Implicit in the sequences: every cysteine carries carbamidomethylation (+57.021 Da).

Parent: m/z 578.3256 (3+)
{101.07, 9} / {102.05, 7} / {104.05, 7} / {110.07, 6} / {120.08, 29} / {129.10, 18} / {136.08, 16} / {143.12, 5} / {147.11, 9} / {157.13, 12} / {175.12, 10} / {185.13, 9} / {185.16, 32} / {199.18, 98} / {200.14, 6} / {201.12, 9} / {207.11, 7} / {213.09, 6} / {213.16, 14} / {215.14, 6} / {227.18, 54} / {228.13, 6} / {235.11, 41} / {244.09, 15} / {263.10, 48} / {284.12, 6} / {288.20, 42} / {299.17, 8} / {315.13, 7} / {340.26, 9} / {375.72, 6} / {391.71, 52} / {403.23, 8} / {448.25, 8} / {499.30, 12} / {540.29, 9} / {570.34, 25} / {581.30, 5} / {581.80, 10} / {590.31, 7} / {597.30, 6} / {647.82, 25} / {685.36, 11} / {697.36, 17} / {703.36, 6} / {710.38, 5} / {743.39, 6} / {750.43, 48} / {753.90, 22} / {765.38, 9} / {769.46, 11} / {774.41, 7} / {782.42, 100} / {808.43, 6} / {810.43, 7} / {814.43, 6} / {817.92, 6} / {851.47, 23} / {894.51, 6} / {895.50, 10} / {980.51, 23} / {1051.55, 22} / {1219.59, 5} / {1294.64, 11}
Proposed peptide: LILVDQAETPLHDIR (confidence 0.99)
Molecular formula: C77H129N21O24; Theoretical neutral mass: 1731.9519 Da; Matched intensity: 49%; Observed mass: 1731.955 Da; Residues whose order the peaks leave open: P10-L11
Peaks accounted for:
{101.07, 9} "Q immonium" / {102.05, 7} "E immonium" / {104.05, 7} "?" / {110.07, 6} "H immonium" / {120.08, 29} "?" / {129.10, 18} "?" / {136.08, 16} "?" / {143.12, 5} "?" / {147.11, 9} "?" / {157.13, 12} "?" / {175.12, 10} "y1" / {185.13, 9} "?" / {185.16, 32} "int(LV-CO)" / {199.18, 98} "a2" / {200.14, 6} "?" / {201.12, 9} "?" / {207.11, 7} "?" / {213.09, 6} "?" / {213.16, 14} "int(LV)" / {215.14, 6} "?" / {227.18, 54} "b2" / {228.13, 6} "?" / {235.11, 41} "?" / {244.09, 15} "int(DQ)" / {263.10, 48} "?" / {284.12, 6} "?" / {288.20, 42} "y2" / {299.17, 8} "?" / {315.13, 7} "int(DQA)" / {340.26, 9} "b3" / {375.72, 6} "y6^2+" / {391.71, 52} "?" / {403.23, 8} "y3" / {448.25, 8} "?" / {499.30, 12} "?" / {540.29, 9} "y4" / {570.34, 25} "?" / {581.30, 5} "y10-H2O^2+" / {581.80, 10} "y10-NH3^2+" / {590.31, 7} "y10^2+" / {597.30, 6} "?" / {647.82, 25} "y11^2+" / {685.36, 11} "?" / {697.36, 17} "y12^2+" / {703.36, 6} "?" / {710.38, 5} "?" / {743.39, 6} "?" / {750.43, 48} "y6" / {753.90, 22} "y13^2+" / {765.38, 9} "?" / {769.46, 11} "?" / {774.41, 7} "?" / {782.42, 100} "?" / {808.43, 6} "?" / {810.43, 7} "?" / {814.43, 6} "?" / {817.92, 6} "?" / {851.47, 23} "y7" / {894.51, 6} "?" / {895.50, 10} "?" / {980.51, 23} "y8" / {1051.55, 22} "y9" / {1219.59, 5} "?" / {1294.64, 11} "y11"

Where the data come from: Peptides were produced with trypsin as the protease. Acquisition: HCD on Orbitrap Exploris 480.